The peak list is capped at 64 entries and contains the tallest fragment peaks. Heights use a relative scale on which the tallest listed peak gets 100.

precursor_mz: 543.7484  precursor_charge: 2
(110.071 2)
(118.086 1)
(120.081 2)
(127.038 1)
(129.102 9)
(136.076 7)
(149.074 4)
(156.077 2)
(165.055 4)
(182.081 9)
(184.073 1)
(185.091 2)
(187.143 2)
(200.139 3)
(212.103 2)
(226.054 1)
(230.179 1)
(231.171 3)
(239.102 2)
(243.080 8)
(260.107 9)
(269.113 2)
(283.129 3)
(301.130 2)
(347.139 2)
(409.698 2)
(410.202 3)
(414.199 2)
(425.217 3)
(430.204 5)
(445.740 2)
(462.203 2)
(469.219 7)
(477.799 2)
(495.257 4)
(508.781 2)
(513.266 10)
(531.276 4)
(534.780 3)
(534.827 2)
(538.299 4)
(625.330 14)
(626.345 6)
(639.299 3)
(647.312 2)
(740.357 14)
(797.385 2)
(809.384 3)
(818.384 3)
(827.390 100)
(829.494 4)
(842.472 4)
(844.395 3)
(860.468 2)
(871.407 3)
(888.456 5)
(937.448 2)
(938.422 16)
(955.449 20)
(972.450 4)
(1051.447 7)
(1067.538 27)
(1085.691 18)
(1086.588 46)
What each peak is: y1 (182.08) | y2 (269.11) | y3 (425.22) | y4 (538.30) | y5 (625.33) | y6 (740.36) | y7 (827.39) | y7 2+ (414.20) | y8 (955.45) | b2 (260.11) | b3 (347.14) | b7 (818.38) | b7 2+ (409.70) | y7-H2O (809.38) | y8-NH3 (938.42) | y8-H2O 2+ (469.22) | b2-NH3 (243.08) | Imm-Y (136.08)
Sequences that fit:
  MQSDSIRSY, 99%
Chemical formula: C44H71N13O17S
Error: +1.0 ppm
Intensity explained: 50%
Backbone bonds with an ion: 8 of 8
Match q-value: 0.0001
From protein: Collagen alpha-1(XVII) chain (COL17A1, Q9UMD9)
Position in protein: 1022-1030
Taxon: Homo sapiens
Observed mass: 1085.482 Da
Residues whose order the peaks leave open: none

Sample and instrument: Sample: Homo sapiens. Protease digestion: not performed. The data come from Orbitrap Ascend.